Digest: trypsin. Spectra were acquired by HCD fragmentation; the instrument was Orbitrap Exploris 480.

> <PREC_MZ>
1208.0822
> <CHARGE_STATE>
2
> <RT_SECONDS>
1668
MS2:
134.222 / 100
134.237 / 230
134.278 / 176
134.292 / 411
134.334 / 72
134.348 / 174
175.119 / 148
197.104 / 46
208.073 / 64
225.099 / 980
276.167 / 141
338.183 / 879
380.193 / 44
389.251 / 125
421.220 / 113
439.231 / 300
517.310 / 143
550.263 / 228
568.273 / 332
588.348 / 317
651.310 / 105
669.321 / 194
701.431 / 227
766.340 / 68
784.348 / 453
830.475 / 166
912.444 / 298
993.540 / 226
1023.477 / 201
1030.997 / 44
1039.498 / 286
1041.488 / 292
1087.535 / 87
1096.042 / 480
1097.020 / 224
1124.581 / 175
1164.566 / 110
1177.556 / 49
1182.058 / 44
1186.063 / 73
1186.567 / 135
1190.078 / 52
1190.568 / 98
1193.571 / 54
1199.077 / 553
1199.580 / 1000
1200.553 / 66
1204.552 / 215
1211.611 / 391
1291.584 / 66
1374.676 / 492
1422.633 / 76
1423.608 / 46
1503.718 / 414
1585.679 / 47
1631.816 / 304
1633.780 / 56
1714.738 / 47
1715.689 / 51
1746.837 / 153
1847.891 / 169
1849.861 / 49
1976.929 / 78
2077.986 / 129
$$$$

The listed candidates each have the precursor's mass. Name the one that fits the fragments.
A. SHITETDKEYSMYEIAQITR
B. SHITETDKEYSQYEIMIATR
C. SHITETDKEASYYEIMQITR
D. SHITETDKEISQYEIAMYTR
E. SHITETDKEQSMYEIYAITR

Chosen: A (SHITETDKEYSMYEIAQITR). b and y ion matches: 33 for A, 24 for B, 22 for C, 20 for D and 21 for E.

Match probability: 99%
Ions assigned:
m/z 175.12: y1+
m/z 276.17: y2+
m/z 389.25: y3+
m/z 517.31: y4+
m/z 588.35: y5+
m/z 701.43: y6+
m/z 830.48: y7+
m/z 993.54: y8+
m/z 1124.58: y9+
m/z 1211.61: y10+
m/z 1374.68: y11+
m/z 1503.72: y12+
m/z 1631.82: y13+
m/z 1746.84: y14+
m/z 1847.89: y15+
m/z 1976.93: y16+
m/z 2077.99: y17+
m/z 1039.50: y17++
m/z 1096.04: y18++
m/z 1164.57: y19++
m/z 225.10: b2+
m/z 338.18: b3+
m/z 439.23: b4+
m/z 568.27: b5+
m/z 669.32: b6+
m/z 784.35: b7+
m/z 912.44: b8+
m/z 1041.49: b9+
m/z 1204.55: b10+
m/z 1291.58: b11+
m/z 1422.63: b12+
m/z 1585.68: b13+
m/z 1714.74: b14+
m/z 421.22: b4-H2O+
m/z 550.26: b5-H2O+
m/z 651.31: b6-H2O+
m/z 766.34: b7-H2O+
m/z 1023.48: b9-H2O+
m/z 197.10: a2+
m/z 1199.08: precursor-H2O++
m/z 1199.58: precursor-H2O++ iso1